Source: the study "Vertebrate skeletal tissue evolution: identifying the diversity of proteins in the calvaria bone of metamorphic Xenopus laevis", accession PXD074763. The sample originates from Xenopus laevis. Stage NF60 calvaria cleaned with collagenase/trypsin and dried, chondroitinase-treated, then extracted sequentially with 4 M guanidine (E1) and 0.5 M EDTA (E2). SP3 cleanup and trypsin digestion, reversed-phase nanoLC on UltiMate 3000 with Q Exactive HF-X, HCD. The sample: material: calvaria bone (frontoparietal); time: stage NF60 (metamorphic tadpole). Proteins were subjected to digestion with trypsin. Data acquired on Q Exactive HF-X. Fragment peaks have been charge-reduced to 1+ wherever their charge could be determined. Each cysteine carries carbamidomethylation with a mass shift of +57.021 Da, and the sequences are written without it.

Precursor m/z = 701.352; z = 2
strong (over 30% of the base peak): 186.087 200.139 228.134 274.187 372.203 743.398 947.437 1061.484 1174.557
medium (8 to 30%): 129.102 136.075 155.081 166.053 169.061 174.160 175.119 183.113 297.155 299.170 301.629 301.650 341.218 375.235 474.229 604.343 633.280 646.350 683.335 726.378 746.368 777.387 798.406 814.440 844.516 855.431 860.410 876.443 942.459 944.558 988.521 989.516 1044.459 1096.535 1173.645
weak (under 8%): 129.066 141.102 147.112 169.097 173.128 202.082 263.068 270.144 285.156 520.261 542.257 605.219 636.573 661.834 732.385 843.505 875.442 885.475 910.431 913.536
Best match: NLLNSNIEDDVR
Assignment confidence: near certain
Theoretical neutral mass: 1400.6896 Da | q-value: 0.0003 | Residues the ladder does not order: N1-L2, E8-D10
Fragment annotation: 175.119 is y1 | 200.139 is a2 | 228.134 is b2 | 274.187 is y2 | 341.218 is b3 | 474.229 is y8++ | 633.280 is y5 | 746.368 is y6 | 860.410 is y7 | 947.437 is y8 | 1044.459 is y9-NH3 | 1061.484 is y9